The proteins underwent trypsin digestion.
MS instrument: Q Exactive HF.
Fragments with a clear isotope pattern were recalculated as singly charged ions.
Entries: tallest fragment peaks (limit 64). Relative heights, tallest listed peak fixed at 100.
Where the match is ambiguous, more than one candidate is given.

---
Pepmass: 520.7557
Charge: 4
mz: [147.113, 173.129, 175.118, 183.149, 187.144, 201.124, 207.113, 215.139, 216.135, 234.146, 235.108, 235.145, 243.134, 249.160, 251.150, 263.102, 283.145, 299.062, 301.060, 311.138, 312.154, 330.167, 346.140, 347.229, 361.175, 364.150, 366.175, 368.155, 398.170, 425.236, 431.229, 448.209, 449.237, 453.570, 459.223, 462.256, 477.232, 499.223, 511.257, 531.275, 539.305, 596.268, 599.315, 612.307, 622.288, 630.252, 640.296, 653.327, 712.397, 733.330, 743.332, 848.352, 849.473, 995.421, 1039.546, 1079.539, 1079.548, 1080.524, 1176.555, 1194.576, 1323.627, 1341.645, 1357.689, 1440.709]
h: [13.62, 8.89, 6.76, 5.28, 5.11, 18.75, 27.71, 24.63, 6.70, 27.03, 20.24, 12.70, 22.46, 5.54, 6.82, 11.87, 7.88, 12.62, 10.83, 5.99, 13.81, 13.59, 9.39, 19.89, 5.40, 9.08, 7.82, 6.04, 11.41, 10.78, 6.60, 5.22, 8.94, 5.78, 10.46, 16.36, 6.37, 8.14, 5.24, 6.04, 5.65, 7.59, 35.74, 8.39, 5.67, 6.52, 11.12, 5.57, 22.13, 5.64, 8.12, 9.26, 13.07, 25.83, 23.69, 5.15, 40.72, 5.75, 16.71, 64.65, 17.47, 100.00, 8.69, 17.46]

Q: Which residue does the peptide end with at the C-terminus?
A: K = lysine.

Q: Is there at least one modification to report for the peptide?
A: Nope.

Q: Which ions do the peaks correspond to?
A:
m/z 147.11: y1
m/z 234.15: y2
m/z 347.23: y3
m/z 462.26: y4
m/z 599.32: y5
m/z 712.40: y6
m/z 425.24: y7(2+)
m/z 1079.55: y9
m/z 1194.58: y10
m/z 1341.65: y11
m/z 1440.71: y12
m/z 243.13: b2
m/z 330.17: b3
m/z 477.23: b4
m/z 640.30: b5
m/z 216.14: y2-H2O
m/z 531.28: y9-H2O(2+)
m/z 1176.56: y10-H2O
m/z 1323.63: y11-H2O
m/z 312.15: b3-H2O
m/z 459.22: b4-H2O
m/z 622.29: b5-H2O
m/z 215.14: a2
m/z 449.24: a4
m/z 612.31: a5
m/z 173.13: internal LS-CO
m/z 201.12: internal LS
m/z 207.11: internal SF-CO
m/z 235.11: internal SF
m/z 251.15: internal HL
m/z 263.10: internal FD
m/z 283.15: internal FY-CO
m/z 311.14: internal FY
m/z 346.14: internal ESF-H2O
m/z 364.15: internal ESF
m/z 366.18: internal LHD
m/z 368.16: internal TEH
m/z 398.17: internal SFY

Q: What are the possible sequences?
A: LESFYVFDTEHLHDLSK - 99%